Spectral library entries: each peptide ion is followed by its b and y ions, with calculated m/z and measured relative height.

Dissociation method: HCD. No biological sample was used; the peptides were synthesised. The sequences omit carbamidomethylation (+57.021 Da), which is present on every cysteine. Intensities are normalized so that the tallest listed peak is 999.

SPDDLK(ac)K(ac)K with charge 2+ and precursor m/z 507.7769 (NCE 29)
147.113 40 y1
185.092 180 b2
300.119 110 b3
317.218 260 y2
415.146 120 b4
415.735 40 y6 2+
464.261 999 y7 2+
487.324 210 y3
528.230 60 b5
600.408 130 y4
698.336 50 b6
715.435 220 y5
830.462 440 y6
927.515 30 y7

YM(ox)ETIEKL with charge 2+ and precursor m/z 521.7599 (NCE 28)
132.102 220 y1
260.197 360 y2
311.106 529 b2
389.239 230 y3
440.149 160 b3
440.228 70 y7 2+
456.213 80 b7 2+
502.324 70 y4
541.196 90 b4
603.371 250 y5
654.280 70 b5
732.414 999 y6
783.323 180 b6
879.449 400 y7

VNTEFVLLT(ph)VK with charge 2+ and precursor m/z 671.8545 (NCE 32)
147.113 470 y1
214.119 959 b2
246.181 330 y2
315.166 340 b3
427.195 300 y3
540.279 150 y4
653.363 679 y5
752.432 410 y6
899.500 999 y7
1028.543 290 y8
1129.590 709 y9
1243.633 170 y10

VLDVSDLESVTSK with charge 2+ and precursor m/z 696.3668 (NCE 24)
147.113 30 y1
213.160 779 b2
234.145 70 y2
328.187 969 b3
335.193 190 y3
427.255 230 b4
434.261 50 y4
514.287 70 b5
521.293 170 y5
532.777 20 y10 2+
590.291 20 y11 2+
629.314 50 b6
646.833 100 y12 2+
650.336 190 y6
742.398 30 b7
763.420 140 y7
871.441 30 b8
878.447 270 y8
965.479 949 y9
1064.547 260 y10
1179.574 999 y11
1292.658 70 y12